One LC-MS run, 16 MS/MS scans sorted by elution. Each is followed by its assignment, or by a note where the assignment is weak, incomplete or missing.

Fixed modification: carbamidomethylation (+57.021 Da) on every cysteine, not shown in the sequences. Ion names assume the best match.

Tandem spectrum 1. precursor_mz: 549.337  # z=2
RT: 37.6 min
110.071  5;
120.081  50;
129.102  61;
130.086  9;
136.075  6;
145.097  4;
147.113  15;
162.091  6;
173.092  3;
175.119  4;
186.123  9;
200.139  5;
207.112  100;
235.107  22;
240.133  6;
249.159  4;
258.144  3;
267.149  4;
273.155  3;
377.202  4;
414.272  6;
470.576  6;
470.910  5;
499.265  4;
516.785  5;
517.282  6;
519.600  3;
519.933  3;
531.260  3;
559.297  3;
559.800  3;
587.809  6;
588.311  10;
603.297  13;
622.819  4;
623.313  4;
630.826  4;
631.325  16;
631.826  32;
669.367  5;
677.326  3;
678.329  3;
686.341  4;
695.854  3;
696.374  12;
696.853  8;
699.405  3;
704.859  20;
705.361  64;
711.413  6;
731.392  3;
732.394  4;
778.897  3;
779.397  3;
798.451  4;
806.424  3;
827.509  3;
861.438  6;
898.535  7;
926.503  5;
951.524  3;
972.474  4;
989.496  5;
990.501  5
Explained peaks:
mz,ion
147.113,y1
414.272,y4
699.405,y7
898.535,y9
200.139,b2
129.102,y1-H2O
130.086,y1-NH3
Matches: {"AKAKDGIPGLK": "fairly high, 90%"}
Backbone bonds with an ion: 4 of 10; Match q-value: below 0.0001; Order not fixed by the main ion series: A1-K2, A3-K4, D5-I7, P8-L10

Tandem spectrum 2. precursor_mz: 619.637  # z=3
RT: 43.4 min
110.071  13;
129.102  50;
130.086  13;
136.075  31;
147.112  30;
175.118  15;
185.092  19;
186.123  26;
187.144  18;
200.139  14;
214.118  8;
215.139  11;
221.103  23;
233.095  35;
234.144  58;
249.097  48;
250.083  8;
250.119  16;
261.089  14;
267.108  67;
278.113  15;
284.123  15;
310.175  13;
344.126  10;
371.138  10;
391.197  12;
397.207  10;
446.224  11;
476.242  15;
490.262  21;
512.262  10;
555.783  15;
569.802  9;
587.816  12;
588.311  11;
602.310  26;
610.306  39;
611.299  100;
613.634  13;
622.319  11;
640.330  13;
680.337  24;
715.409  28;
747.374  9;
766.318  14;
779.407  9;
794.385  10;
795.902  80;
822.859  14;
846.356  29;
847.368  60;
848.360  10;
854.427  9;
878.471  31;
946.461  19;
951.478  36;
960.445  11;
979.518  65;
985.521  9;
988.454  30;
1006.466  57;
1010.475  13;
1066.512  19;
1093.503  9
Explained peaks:
mz,ion
147.112,y1
310.175,y2
854.427,y7
951.478,y8
476.242,y8^2
1066.512,y9
747.374,y13^2
795.902,y14^2
267.108,b2
129.102,y1-H2O
130.086,y1-NH3
249.097,b2-H2O
613.634,precursor-H2O^3
284.123,PGE internal
397.207,PGEI internal
640.330,PGEIKD internal
110.071,immonium H
136.075,immonium Y
Matches: {"EHPGEIKDPSENTLYK": "fairly high, 90%"}
Backbone bonds with an ion: 7 of 15; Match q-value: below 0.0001; Order not fixed by the main ion series: E1-H2, G4-K7, S10-L14

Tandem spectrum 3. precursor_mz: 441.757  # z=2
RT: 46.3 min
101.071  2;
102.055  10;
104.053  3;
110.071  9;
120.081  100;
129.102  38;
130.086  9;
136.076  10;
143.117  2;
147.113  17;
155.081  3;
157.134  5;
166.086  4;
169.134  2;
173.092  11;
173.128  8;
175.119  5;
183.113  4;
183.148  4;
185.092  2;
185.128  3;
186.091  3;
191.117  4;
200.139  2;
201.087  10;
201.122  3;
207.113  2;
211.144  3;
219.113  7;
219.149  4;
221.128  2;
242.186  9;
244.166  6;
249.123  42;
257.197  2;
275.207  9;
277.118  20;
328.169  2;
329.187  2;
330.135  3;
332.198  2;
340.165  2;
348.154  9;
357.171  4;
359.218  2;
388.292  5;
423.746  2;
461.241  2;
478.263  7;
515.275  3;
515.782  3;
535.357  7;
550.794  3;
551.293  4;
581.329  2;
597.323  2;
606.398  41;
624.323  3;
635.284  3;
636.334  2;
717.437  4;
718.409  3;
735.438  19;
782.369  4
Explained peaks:
mz,ion
147.113,y1
275.207,y2
388.292,y3
535.357,y4
606.398,y5
735.438,y6
277.118,b2
348.154,b3
129.102,y1-H2O
130.086,y1-NH3
257.197,y2-H2O
718.409,y6-NH3
359.218,y6-H2O^2
249.123,a2
173.092,EA-CO internal
191.117,AF-CO internal
201.087,EA internal
219.113,AF internal
242.186,LK internal
332.198,AFL internal
461.241,EAFL internal
102.055,immonium E
120.081,immonium F
Matches: {"FEAFLKK": "high, 99%"}
Backbone bonds with an ion: 6 of 6; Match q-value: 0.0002; Order not fixed by the main ion series: none

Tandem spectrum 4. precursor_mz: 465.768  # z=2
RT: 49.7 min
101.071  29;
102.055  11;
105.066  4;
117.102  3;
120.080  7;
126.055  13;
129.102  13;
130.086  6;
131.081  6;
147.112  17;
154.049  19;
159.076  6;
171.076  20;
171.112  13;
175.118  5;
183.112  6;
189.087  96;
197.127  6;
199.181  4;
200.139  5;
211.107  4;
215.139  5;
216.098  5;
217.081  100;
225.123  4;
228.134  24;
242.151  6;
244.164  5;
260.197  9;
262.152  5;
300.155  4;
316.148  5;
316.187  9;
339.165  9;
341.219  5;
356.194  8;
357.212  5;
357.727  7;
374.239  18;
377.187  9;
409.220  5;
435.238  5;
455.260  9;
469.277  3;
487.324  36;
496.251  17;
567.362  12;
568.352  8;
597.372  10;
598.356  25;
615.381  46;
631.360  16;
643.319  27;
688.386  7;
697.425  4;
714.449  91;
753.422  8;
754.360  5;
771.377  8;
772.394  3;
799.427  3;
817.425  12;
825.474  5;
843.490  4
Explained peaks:
mz,ion
147.112,y1
260.197,y2
374.239,y3
487.324,y4
244.164,y4^2
615.381,y5
714.449,y6
357.727,y6^2
843.490,y7
217.081,b2
316.148,b3
129.102,y1-H2O
130.086,y1-NH3
357.212,y3-NH3
598.356,y5-NH3
697.425,y6-NH3
825.474,y7-H2O
189.087,a2
200.139,VQ-CO internal
228.134,VQ internal
242.151,QL internal
341.219,VQL internal
356.194,QLN internal
455.260,VQLN internal
469.277,QLNI internal
101.071,immonium Q
102.055,immonium E
Matches: {"SEVQLNIK": "high, 99%"}
Backbone bonds with an ion: 7 of 7; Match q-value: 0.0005; Order not fixed by the main ion series: none
Probably mixed in: ASQFSFSR (2+, m/z 465.23): b2 159.076, y1 175.118, y2 262.152, y3 409.220, y4 496.251, y5 643.319, y6 771.377

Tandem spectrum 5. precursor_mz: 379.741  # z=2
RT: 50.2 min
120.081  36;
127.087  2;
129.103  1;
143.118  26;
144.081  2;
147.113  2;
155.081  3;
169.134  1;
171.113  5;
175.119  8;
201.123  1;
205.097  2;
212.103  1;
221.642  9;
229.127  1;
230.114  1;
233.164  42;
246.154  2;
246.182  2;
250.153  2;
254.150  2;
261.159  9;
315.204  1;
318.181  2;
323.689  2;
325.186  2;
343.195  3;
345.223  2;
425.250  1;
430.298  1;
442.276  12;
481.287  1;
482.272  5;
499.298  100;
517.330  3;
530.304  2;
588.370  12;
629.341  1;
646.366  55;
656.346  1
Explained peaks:
mz,ion
147.113,y1
246.182,y2
430.298,y4
517.330,y5
588.370,y6
171.113,b2
129.103,y1-H2O
143.118,a2
Matches: {"GIASALVK": "fairly high, 90%"}
Backbone bonds with an ion: 5 of 7; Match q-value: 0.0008; Order not fixed by the main ion series: G1-I2, A5-L6

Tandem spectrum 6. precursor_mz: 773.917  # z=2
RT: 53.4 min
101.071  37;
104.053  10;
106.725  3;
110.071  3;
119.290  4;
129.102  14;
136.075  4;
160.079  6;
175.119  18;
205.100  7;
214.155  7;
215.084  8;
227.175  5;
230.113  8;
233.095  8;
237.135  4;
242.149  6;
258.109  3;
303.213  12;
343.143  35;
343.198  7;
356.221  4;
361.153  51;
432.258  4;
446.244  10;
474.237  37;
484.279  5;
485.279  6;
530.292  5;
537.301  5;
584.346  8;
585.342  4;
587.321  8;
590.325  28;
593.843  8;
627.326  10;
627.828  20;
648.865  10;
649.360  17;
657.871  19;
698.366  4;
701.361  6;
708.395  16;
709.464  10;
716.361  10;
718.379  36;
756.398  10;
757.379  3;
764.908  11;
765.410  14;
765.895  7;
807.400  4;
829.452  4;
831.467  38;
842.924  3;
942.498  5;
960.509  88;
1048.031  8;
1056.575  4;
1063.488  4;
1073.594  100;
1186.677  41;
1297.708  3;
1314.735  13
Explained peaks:
mz,ion
175.119,y1
303.213,y2
432.258,y3
590.325,y5
718.379,y6
831.467,y7
960.509,y8
1073.594,y9
537.301,y9^2
1186.677,y10
593.843,y10^2
1314.735,y11
657.871,y11^2
708.395,y12^2
233.095,b2
361.153,b3
474.237,b4
587.321,b5
716.361,b6
829.452,b7
701.361,y6-NH3
942.498,y8-H2O
1056.575,y9-NH3
1297.708,y11-NH3
648.865,y11-H2O^2
649.360,y11-NH3^2
215.084,b2-H2O
343.143,b3-H2O
205.100,a2
446.244,a4
764.908,precursor-H2O^2
214.155,QI-CO internal
227.175,II internal
230.113,TQ internal
242.149,QI internal
343.198,TQI internal
484.279,QIIE internal
101.071,immonium Q
104.053,immonium M
765.410,precursor-H2O^2+i
Matches: {"MTQIIELQGTEKR": "high, 99%"}
Backbone bonds with an ion: 11 of 12; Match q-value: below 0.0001; Order not fixed by the main ion series: G9-T10

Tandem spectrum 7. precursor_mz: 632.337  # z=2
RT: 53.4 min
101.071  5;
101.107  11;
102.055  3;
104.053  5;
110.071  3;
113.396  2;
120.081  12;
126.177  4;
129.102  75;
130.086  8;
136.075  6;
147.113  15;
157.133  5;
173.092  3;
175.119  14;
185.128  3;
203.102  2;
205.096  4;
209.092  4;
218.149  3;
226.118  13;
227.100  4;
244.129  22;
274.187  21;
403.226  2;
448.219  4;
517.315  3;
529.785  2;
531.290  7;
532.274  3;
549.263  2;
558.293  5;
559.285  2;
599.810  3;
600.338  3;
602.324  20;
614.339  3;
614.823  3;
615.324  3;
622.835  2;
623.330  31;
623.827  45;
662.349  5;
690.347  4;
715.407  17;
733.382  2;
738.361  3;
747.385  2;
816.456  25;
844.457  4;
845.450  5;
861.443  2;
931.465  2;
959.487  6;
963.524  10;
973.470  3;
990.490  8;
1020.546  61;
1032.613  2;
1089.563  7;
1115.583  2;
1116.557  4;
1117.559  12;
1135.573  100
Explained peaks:
mz,ion
175.119,y1
274.187,y2
403.226,y3
531.290,y4
602.324,y5
715.407,y6
816.456,y7
963.524,y8
1020.546,y9
1135.573,y10
244.129,b2
448.219,b4
549.263,b5
662.349,b6
733.382,b7
861.443,b8
990.490,b9
1089.563,b10
1117.559,y10-H2O
559.285,y10-H2O^2
226.118,b2-H2O
227.100,b2-NH3
973.470,b9-NH3
101.107,a1
623.330,precursor-H2O^2
623.827,precursor-NH3^2
157.133,LA-CO internal
185.128,LA internal
205.096,GF internal
101.071,immonium Q
102.055,immonium E
120.081,immonium F
Matches: {"KDGFTLAQEVR": "high, 99%"}
Backbone bonds with an ion: 10 of 10; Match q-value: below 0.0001; Order not fixed by the main ion series: none

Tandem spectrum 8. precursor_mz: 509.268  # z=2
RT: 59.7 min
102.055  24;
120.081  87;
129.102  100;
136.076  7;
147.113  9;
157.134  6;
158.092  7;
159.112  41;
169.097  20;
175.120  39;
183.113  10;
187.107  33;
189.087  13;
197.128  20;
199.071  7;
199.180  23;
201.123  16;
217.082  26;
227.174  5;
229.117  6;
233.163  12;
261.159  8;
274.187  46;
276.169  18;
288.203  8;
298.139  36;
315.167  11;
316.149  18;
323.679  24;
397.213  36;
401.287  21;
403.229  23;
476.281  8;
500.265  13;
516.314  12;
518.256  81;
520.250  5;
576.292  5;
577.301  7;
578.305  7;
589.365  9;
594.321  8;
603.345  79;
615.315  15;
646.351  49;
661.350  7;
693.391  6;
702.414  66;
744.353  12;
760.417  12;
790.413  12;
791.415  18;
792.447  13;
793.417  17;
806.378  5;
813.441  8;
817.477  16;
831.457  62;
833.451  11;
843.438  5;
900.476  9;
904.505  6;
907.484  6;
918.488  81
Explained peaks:
mz,ion
175.120,y1
274.187,y2
403.229,y3
518.256,y4
646.351,y5
323.679,y5^2
793.417,y6
397.213,y6^2
615.315,b5
744.353,b6
158.092,y1-NH3
315.167,y5-NH3^2
197.128,a2
500.265,precursor-H2O^2
102.055,immonium E
120.081,immonium F
Matches: {"(pyro)-QLFKDEVR": "fairly high, 90%"}
Backbone bonds with an ion: 6 of 7; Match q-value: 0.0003; Order not fixed by the main ion series: Q1-L2
Probably mixed in: VSEVSDILR (2+, m/z 509.28): b2 187.107, y2 288.203, b3 316.149, y3 401.287, y4 516.314, y5 603.345, y6 702.414, y7 831.457, y8 918.488

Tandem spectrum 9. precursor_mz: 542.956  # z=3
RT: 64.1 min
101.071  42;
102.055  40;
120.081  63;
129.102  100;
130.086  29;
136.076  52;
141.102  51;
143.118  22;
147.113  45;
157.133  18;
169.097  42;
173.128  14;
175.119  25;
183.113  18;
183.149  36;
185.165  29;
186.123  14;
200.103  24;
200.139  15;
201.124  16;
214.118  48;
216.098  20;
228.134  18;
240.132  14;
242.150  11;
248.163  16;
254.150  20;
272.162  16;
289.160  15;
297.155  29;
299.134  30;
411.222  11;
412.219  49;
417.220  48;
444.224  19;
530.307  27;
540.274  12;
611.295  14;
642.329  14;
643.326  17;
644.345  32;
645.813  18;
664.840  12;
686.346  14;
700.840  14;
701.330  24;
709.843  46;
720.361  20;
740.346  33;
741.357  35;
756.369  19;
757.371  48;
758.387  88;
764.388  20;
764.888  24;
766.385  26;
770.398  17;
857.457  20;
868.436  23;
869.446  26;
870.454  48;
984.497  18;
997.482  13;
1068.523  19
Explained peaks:
mz,ion
175.119,y1
289.160,y2
417.220,y3
530.307,y4
644.345,y5
758.387,y6
857.457,y7
201.124,b2
272.162,b3
770.398,b7
741.357,y6-NH3
183.113,b2-H2O
254.150,b3-H2O
173.128,a2
101.071,immonium Q
102.055,immonium E
Matches: {"ISALQQEVNNLQNR": "high, 99%"}
Backbone bonds with an ion: 9 of 13; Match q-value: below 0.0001; Order not fixed by the main ion series: I1-S2, L4-E7

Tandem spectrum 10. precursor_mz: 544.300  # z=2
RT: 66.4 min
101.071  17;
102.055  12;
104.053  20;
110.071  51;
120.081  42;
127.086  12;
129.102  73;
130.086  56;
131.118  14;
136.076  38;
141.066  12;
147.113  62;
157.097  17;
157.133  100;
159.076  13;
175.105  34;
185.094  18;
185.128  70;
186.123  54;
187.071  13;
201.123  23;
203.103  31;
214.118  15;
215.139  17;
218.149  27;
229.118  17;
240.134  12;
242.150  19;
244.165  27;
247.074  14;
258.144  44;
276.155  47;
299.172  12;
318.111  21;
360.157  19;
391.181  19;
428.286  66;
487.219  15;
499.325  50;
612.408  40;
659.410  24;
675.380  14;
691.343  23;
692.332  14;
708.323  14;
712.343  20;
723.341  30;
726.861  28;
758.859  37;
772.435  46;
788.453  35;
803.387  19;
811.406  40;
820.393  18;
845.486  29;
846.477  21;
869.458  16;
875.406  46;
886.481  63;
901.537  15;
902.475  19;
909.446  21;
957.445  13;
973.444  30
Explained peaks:
mz,ion
147.113,y1
659.410,y6
788.453,y7
901.537,y8
187.071,b2
129.102,y1-H2O
130.086,y1-NH3
159.076,a2
101.071,immonium Q
102.055,immonium E
Matches: {"ADLEQIASLK": "fairly high, 90%"}
Backbone bonds with an ion: 4 of 9; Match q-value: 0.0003; Order not fixed by the main ion series: A1-D2, Q5-L9

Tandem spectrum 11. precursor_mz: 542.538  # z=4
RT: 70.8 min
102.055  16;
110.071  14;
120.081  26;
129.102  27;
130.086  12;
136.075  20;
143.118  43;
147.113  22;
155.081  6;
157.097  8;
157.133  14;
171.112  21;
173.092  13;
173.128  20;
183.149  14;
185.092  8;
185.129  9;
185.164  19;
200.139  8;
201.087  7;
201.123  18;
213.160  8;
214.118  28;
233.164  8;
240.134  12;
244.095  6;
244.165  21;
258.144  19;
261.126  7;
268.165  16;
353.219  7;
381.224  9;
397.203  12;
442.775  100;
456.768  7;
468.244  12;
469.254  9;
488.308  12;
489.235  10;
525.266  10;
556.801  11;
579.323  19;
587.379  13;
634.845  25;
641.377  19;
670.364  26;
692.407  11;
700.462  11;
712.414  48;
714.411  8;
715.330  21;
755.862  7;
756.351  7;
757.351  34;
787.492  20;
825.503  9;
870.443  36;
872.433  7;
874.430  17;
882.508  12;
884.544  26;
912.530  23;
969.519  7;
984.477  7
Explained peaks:
mz,ion
147.113,y1
556.801,y9^2
634.845,y11^2
670.364,y12^2
261.126,b2
489.235,b4
715.330,b6
129.102,y1-H2O
130.086,y1-NH3
102.055,immonium E
110.071,immonium H
Matches: {"IM(ox)IDPELAGVTIEHKEEVK": "low, 45%", "IM(ox)IDPELAGVTLEHKEEVK": "low, 45%"}
These differ only by I and L, which have the same mass.
Probably mixed in: EAPSLVLIDK (2+, m/z 542.81): b2 201.087, y4 488.308, y5 587.379, y6 700.462, y7 787.492, y8 884.544

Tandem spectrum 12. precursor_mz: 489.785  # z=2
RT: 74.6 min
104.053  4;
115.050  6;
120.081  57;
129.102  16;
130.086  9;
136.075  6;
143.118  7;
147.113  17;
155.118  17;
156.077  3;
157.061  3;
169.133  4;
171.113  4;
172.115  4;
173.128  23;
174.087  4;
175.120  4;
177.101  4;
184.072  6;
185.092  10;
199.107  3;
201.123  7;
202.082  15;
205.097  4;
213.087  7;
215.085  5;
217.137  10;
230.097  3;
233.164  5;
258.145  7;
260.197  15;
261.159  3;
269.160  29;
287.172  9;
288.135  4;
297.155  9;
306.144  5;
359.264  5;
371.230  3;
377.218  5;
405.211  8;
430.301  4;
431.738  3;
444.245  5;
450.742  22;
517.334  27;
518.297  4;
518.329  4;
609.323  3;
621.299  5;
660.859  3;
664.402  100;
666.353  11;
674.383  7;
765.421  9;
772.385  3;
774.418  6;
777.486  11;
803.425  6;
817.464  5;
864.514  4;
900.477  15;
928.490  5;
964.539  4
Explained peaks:
mz,ion
147.113,y1
260.197,y2
359.264,y3
430.301,y4
517.334,y5
664.402,y6
777.486,y7
864.514,y8
115.050,b2
202.082,b3
129.102,y1-H2O
130.086,y1-NH3
184.072,b3-H2O
297.155,b4-H2O
174.087,a3
143.118,AV-CO internal
171.113,AV internal
173.128,SI-CO internal
201.123,SI internal
233.164,IF-CO internal
258.145,GSI internal
261.159,IF internal
288.135,FSA-H2O internal
306.144,FSA internal
371.230,SAVL internal
405.211,GSIF internal
120.081,immonium F
Matches: {"GGSIFSAVLK": "high, 99%"}
Backbone bonds with an ion: 8 of 9; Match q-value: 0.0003; Order not fixed by the main ion series: none
Probably mixed in: FGGKLEAAIGIPEEELRK (4+, m/z 490.02): b2 205.097, y5 674.383, b8 774.418, y6 803.425, y7 900.477

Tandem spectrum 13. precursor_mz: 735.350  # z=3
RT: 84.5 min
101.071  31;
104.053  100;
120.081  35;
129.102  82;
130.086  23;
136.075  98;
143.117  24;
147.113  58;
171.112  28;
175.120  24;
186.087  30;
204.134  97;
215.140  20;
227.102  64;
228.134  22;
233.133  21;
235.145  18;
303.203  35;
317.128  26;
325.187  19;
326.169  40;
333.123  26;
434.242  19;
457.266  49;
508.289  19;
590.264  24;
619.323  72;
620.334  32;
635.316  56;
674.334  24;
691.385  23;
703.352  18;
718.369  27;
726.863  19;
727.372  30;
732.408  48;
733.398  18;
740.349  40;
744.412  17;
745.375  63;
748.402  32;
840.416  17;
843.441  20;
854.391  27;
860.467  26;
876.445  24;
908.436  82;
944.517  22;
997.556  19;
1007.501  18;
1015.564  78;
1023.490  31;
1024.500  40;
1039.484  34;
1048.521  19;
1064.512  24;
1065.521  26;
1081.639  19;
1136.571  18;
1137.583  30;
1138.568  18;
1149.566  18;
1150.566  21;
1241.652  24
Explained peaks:
mz,ion
147.113,y1
204.134,y2
303.203,y3
434.242,y4
619.323,y6
732.408,y7
860.467,y8
1007.501,y9
674.334,b6
745.375,b7
908.436,b8
1039.484,b9
129.102,y1-H2O
130.086,y1-NH3
843.441,y8-NH3
143.117,IG-CO internal
171.112,IG internal
186.087,GQ internal
317.128,GQM internal
333.123,GM(ox)Q internal
101.071,immonium Q
104.053,immonium M
136.075,immonium Y
Matches: {"TSEKDLAYMTGM(ox)QIGQMVGK": "low, 55%", "TSEKDLAYM(ox)TGMQIGQMVGK": "low, 40%"}
The fragments leave the site open.

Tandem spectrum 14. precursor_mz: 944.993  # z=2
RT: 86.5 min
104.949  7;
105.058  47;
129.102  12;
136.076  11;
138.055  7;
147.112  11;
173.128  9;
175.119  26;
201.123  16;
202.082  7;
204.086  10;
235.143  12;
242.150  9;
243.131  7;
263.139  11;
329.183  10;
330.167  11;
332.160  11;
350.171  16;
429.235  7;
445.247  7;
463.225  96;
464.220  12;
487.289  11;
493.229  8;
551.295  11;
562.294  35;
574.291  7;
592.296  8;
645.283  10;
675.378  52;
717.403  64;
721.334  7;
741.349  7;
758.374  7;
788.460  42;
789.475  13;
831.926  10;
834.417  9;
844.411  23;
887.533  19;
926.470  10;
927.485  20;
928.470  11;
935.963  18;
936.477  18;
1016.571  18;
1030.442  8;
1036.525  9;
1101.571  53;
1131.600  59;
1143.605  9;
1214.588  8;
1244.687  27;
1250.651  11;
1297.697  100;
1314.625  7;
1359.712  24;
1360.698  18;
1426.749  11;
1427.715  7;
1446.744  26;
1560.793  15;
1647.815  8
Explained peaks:
mz,ion
147.112,y1
721.334,y6
834.417,y7
1101.571,y10
551.295,y10^2
1297.697,y12
1426.749,y13
263.139,b2
350.171,b3
592.296,b5
129.102,y1-H2O
332.160,b3-H2O
445.247,b4-H2O
574.291,b5-H2O
235.143,a2
936.477,precursor-NH3^2
330.167,SLE internal
493.229,YSLE internal
136.076,immonium Y
Matches: {"VYSLEPVPAVLTEEQSK": "high, 99%"}
Backbone bonds with an ion: 8 of 16; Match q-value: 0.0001; Order not fixed by the main ion series: V1-Y2, P6-V7, P8-V10, T12-S16

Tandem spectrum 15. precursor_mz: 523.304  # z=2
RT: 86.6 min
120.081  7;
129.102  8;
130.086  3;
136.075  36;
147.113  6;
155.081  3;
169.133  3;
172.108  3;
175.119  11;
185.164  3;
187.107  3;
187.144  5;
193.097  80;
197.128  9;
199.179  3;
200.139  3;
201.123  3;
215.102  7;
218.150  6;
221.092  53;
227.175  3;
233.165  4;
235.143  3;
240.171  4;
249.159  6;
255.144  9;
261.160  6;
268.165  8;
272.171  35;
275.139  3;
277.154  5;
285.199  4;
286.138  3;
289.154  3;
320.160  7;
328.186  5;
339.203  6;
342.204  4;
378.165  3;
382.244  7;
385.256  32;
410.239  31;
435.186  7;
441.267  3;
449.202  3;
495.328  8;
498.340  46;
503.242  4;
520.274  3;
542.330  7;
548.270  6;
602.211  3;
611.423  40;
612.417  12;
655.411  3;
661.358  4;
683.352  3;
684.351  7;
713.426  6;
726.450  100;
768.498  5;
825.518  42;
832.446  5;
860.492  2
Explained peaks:
mz,ion
175.119,y1
272.171,y2
385.256,y3
498.340,y4
611.423,y5
726.450,y6
825.518,y7
221.092,b2
320.160,b3
435.186,b4
548.270,b5
661.358,b6
255.144,y2-NH3
193.097,a2
520.274,a5
187.107,VD-CO internal
199.179,LL-CO internal
215.102,VD internal
227.175,LL internal
328.186,VDL internal
342.204,DLL internal
378.165,YVD internal
441.267,VDLL internal
136.075,immonium Y
Matches: {"GYVDLLIPR": "fairly high, 95%"}
Backbone bonds with an ion: 7 of 8; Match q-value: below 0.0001; Order not fixed by the main ion series: G1-Y2

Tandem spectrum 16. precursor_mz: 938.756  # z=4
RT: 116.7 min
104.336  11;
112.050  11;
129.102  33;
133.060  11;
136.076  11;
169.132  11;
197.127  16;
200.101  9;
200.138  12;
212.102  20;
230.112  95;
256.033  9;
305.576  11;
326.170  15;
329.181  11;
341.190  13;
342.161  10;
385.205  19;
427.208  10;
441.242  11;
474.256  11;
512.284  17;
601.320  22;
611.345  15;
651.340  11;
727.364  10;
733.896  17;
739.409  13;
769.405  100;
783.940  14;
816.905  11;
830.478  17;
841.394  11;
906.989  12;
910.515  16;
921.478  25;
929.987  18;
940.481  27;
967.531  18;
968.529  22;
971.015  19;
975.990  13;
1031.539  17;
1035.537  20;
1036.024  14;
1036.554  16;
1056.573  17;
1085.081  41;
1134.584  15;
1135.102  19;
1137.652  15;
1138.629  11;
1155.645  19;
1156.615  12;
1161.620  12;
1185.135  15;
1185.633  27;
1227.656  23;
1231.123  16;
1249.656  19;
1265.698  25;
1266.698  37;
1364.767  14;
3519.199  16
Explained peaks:
mz,ion
601.320,y5
769.405,y7
385.205,y7^2
1031.539,y9
1227.656,y11
921.478,y16^2
971.015,y17^2
1035.537,y18^2
1085.081,y19^2
1185.135,y21^2
1249.656,y22^2
200.138,b2
830.478,b8
1056.573,b10
1155.645,b11
129.102,y1-H2O
910.515,b9-NH3
1138.629,b11-NH3
733.896,b14-H2O^2
326.170,PEV internal
136.076,immonium Y
1185.633,y21^2+i
Matches: {"AKPVVAYTPEVVETVVEVQQETKPVYVPAPVEEK": "fairly high, 90%"}
Backbone bonds with an ion: 14 of 33; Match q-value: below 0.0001; Order not fixed by the main ion series: A1-K2, P3-T8, P9-E10, T14-V15, Q19-K23, P24-V25, Y26-V27, P28-A29, P30-K34
Probably mixed in: GAAIGAAVGAAVGTGAGVAIGHK (2+, m/z 938.53): b3 200.101, b6 441.242, b7 512.284, b10 739.409, y11 967.531, y15 1265.698, y16 1364.767

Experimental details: Peptides were generated by digestion with trypsin. Fragment spectra were generated by HCD and measured on Orbitrap Exploris 480.